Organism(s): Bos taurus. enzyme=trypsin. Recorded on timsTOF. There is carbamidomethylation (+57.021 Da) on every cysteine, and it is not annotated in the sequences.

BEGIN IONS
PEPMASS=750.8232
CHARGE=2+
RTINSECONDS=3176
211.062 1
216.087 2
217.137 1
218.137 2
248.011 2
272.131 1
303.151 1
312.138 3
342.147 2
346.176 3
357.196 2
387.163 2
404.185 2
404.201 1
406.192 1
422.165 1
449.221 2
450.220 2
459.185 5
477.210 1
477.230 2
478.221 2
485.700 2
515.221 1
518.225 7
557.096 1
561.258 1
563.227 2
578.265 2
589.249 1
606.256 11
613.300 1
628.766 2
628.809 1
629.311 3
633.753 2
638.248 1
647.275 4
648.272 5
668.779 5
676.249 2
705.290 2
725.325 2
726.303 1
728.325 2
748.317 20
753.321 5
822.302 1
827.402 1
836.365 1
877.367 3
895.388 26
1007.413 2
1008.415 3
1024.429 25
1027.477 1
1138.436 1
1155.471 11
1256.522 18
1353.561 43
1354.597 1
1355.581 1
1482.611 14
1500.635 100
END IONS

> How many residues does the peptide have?
Length: 12 residues.

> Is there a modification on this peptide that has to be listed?
No, none to report.

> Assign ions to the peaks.
404.185 = y3 +NDR | 518.225 = y4 +N | 647.275 = y5 +E | 748.317 = y6 +T | 895.388 = y7 +F | 1024.429 = y8 +E | 1155.471 = y9 +M | 1256.522 = y10 +T | 628.766 = y10^2 | 1353.561 = y11 +P | 346.176 = b3 +FPT | 477.210 = b4 +M | 606.256 = b5 +E | 753.321 = b6 +F | 272.131 = y2-18 | 387.163 = y3-17 | 877.367 = y7-18 | 1007.413 = y8-17 | 1138.436 = y9-17 | 668.779 = y11-17^2 | 836.365 = b7-18 | 217.137 = a2 | 449.221 = a4 | 578.265 = a5 | 725.325 = a6 | 1500.635 = precursor | 459.185 = PTME internal

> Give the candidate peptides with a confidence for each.
- FPTMEFTENNDR | 0.99

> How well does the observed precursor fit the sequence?
The calculated m/z equals 750.8248; accordingly, the error equals -2.2 ppm.

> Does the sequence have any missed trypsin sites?
The peptide contains none.